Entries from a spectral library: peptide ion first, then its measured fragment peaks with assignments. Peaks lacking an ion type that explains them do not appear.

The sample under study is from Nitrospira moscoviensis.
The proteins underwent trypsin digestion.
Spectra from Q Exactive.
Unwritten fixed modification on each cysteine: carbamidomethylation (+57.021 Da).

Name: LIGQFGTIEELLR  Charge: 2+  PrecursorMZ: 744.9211
<pre>
(199.179 100) (a2)
(930.520 63) (y8)
(1262.668 57) (y11)
(1077.587 55) (y9)
(227.174 36) (b2)
(186.086 27) (int GQ)
(175.118 25) (y1)
(659.372 21) (y5)
(772.454 17) (y6)
(873.496 16) (y7)
(530.326 13) (y4)
(120.080 12) (F immonium)
(299.170 11) (int IGQ)
(401.283 10) (y3)
(284.195 8) (b3)
(1245.636 7) (y11-NH3)
(333.154 7) (int GQF)
(288.202 6) (y2)
(1059.578 5) (y9-H2O)
(288.133 5) (int FGT-H2O)
(912.509 5) (y8-H2O)
(271.175 5) (y2-NH3)
(594.317 4) (y10-H2O^2)
(158.092 4) (y1-NH3)
(384.259 4) (y3-NH3)
(446.237 4) (int IGQF)
(1060.565 3) (y9-NH3)
(412.251 3) (b4)
(372.175 3) (int IEE)
(276.131 3) (int QF)
(306.144 3) (int FGT)
</pre>
Match confidence: very high, 99%

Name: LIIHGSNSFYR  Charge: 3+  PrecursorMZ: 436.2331
<pre>
(110.071 100) (H immonium)
(199.180 75) (a2)
(484.220 71) (y8^2)
(830.374 66) (y7)
(338.180 40) (y2)
(120.080 36) (F immonium)
(251.149 34) (int IH)
(175.118 31) (y1)
(475.710 29) (y8-NH3^2)
(195.087 23) (int HG)
(813.351 19) (y7-NH3)
(485.250 19) (y3)
(136.075 16) (Y immonium)
(475.215 15) (y8-H2O^2)
(223.154 14) (int IH-CO)
(321.153 14) (y2-NH3)
(572.279 13) (y4)
(967.428 13) (y8)
(773.356 12) (y6)
(364.231 10) (int IIH)
(227.174 10) (b2)
(812.365 10) (y7-H2O)
(308.169 8) (int IHG)
(158.092 6) (y1-NH3)
(686.322 6) (y5)
(950.400 4) (y8-NH3)
(532.248 4) (y9-NH3^2)
(112.087 3) (R-NH3 immonium)
(735.409 3) (b7)
(540.763 3) (y9^2)
(167.092 3) (int HG-CO)
(396.160 3) (int HGSN)
(669.297 3) (y5-NH3)
(477.314 2) (b4)
(282.116 2) (int HGS)
(804.424 2) (b8-H2O)
(756.326 2) (y6-NH3)
(239.162 2) (b4^2)
(603.364 2) (b6-H2O)
</pre>
Match confidence: very high, 99%